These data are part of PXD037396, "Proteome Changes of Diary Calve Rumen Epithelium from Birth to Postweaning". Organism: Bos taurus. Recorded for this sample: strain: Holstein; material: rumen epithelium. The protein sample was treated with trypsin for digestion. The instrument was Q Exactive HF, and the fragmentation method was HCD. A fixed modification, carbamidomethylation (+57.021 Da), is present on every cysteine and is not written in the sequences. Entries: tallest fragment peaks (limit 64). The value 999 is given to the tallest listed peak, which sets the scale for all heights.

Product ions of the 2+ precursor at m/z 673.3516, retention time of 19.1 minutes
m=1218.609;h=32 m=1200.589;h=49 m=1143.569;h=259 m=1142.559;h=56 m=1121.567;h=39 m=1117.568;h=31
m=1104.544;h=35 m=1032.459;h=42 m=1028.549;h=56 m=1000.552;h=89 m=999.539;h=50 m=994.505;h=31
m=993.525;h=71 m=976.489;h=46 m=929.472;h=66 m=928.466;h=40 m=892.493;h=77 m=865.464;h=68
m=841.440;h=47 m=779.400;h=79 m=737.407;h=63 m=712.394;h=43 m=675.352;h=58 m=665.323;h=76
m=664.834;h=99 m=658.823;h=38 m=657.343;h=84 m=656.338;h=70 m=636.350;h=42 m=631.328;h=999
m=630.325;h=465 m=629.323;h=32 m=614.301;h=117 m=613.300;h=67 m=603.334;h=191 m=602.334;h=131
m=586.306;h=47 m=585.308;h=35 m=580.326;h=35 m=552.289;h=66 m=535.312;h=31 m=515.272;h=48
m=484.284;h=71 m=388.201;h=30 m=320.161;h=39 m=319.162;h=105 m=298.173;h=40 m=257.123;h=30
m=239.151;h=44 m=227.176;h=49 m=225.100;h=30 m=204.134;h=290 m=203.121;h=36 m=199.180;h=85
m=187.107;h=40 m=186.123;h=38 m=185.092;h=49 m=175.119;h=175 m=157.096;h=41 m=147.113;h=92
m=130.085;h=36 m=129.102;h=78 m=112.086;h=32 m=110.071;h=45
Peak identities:
112.086: imm. R-NH3
129.102: y1-H2O
130.085: y1-NH3
147.113: y1
186.123: y2-H2O
187.107: y2-NH3
204.134: y2
239.151: b2-NH3
319.162: y3
484.284: b4
664.834: prec-NH3++
712.394: b6
841.440: b7
928.466: b8
1142.559: b10
Rank 1: VRIN[Deamidated]VEESVDGK
Match probability: 0.95
Mods: deamidation on N4 | Calculated monoisotopic mass: 1344.6885 Da | Precursor mass error: +0.1 ppm | From protein: KRT15 protein (KRT15, Q17QL7) | Species: Bos taurus | Order not shown by the fragments: V1-N4, V5-E6